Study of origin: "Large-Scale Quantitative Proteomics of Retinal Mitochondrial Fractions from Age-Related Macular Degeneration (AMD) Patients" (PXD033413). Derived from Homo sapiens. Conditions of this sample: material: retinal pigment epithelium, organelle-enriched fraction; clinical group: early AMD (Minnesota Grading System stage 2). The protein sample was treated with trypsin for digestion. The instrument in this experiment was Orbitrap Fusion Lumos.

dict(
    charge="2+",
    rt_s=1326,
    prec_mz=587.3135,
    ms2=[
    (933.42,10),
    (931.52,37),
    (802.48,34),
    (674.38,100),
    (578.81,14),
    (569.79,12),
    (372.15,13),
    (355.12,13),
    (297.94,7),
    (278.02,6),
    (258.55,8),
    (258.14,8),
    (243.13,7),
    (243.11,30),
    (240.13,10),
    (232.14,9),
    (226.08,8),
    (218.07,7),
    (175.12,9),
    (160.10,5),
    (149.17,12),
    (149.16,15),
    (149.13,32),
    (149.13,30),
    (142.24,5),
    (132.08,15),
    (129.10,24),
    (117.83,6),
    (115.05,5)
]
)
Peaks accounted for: [(175.12, "y1"), (674.38, "y6"), (802.48, "y7"), (931.52, "y8"), (243.11, "b2"), (372.15, "b3"), (226.08, "b2-NH3"), (355.12, "b3-NH3"), (240.13, "int EK-H2O"), (258.14, "int EK")]
Sequence: NQEKPSTLTR
Confidence: 0.90
Could also be: none
Modifications: none
Share of listed intensity explained: 53%
Bond coverage: 4 of 9
Protein match: Ceramide synthase 6 (CERS6, Q6ZMG9)
Measured neutral mass: 1172.612 Da